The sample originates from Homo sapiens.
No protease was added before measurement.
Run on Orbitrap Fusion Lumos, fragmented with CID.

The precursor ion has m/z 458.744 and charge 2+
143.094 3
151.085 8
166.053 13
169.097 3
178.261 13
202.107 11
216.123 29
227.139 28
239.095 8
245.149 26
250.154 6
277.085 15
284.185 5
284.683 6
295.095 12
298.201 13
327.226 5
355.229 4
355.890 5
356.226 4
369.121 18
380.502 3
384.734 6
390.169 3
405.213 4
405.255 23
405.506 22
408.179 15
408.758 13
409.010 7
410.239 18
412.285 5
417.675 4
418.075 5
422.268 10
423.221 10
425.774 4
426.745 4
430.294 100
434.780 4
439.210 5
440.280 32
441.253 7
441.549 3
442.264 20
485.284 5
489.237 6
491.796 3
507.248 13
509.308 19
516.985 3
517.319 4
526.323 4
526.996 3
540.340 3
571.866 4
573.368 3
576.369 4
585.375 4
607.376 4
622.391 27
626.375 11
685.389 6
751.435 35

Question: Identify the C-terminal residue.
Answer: Methionine (M).

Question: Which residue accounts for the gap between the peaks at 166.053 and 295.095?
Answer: Observed difference: 129.042. Matching residue: glutamate (E). Residue mass: 129.043.

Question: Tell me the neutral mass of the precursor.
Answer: Neutral mass = 2 × (m/z − 1.00728) = 915.473 Da.

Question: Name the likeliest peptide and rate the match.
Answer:
  IPAGAVLEM[Oxidation] (0.99)

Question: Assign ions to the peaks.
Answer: y1+ (166.053) | y2-H2O+ (277.085) | y2+ (295.095) | y3-H2O+ (390.169) | y3+ (408.179) | b5+ (410.239) | p-CH4SO++ (426.745) | y4-H2O+ (489.237) | y4+ (507.248) | b6+ (509.308) | b7+ (622.391) | b8+ (751.435)

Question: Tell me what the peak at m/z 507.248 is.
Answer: The ion y4+ gives the peak at m/z 507.248; it corresponds to the last 4 residues (VLEM), charge 1+.

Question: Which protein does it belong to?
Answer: Thromboxane-A synthase (TBXAS1, P24557), residues 425 to 433.

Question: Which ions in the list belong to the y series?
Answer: y1, y2, y3 and y4.